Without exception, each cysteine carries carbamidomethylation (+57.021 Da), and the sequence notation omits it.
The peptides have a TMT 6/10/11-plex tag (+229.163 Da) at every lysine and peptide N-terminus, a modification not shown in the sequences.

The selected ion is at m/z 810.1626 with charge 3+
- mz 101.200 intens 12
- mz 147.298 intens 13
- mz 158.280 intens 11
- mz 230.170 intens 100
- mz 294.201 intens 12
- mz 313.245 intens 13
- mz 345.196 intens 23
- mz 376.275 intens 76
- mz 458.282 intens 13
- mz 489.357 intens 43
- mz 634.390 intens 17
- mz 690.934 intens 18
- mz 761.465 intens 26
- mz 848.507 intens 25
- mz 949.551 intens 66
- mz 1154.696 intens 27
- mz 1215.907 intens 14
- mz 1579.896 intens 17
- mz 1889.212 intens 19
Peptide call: DLKPQNILVTSSGQIK
Confidence: confident, 99%
Other candidates: n/a
Molecular formula: C100[13C]12H193N24[15N]3O31; Error: -0.4 ppm; Explained intensity: 80%; Protein: Cyclin-dependent kinase 6 (CDK6, Q00534); Precursor neutral mass: 2427.466 Da; Order taken from the database: K3-N6, S12-Q14
Identified fragments:
230.170,cleaved tag
345.196,b1
376.275,y1
458.282,b2
489.357,y2
634.390,b7²⁺
690.934,b8²⁺
761.465,y5
848.507,y6
949.551,y7
1154.696,b6

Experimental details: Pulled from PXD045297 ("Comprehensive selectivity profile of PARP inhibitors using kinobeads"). This sample is of Homo sapiens origin. The sample: material: lysate mix of HEK293, K-562, HepG2 cells and placenta; method: kinobeads pull-down, TMT labelled. Peptides were produced with trypsin as the protease.